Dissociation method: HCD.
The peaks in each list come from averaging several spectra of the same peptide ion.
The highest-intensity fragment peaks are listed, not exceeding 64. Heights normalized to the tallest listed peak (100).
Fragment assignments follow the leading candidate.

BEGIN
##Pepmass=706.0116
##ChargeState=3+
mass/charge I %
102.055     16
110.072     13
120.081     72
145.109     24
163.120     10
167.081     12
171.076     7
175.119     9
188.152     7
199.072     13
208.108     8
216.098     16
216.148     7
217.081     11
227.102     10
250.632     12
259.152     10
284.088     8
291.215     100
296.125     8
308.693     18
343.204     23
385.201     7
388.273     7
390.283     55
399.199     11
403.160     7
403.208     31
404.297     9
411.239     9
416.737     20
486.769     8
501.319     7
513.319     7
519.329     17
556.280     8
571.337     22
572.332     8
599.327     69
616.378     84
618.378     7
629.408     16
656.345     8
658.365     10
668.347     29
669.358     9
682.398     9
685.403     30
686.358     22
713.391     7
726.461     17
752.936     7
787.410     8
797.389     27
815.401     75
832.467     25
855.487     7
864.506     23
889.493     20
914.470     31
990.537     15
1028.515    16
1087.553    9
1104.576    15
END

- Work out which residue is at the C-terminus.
  Lysine [K].

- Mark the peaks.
  * 102.055 = imm(E)
* 120.081 = imm(F)
* 145.109 = whole tag
* 199.072 = int. SE-H2O
* 216.098 = int. NT
* 217.081 = int. SE
* 227.102 = int. PE
* 259.152 = b1
* 291.215 = y1
* 308.693 = y4 2+
* 343.204 = y5-H3PO4 2+
* 390.283 = y2
* 403.208 = b3
* 416.737 = y6-H3PO4 2+
* 501.319 = y3-H2O
* 519.329 = y3
* 571.337 = a5
* 572.332 = a5 isotope
* 599.327 = b5
* 616.378 = y4
* 658.365 = a6
* 668.347 = b6-H2O
* 669.358 = b6-H2O isotope
* 685.403 = y5-H3PO4
* 686.358 = b6
* 787.410 = a7
* 797.389 = b7-H2O
* 815.401 = b7
* 832.467 = y6-H3PO4
* 889.493 = y7-H3PO4
* 914.470 = b8
* 990.537 = y8-H3PO4
* 1028.515 = b9
* 1104.576 = y9-H3PO4

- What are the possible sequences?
  [+144.1021]-NSGPVSEVNTGFS[+79.9663]PEVK[+144.1021], probability 0.99

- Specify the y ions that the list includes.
  y1, y2, y3 and y4.

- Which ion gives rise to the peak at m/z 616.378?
  The peak at m/z 616.378 is y4: the last 4 residues (PEVK), charge 1+.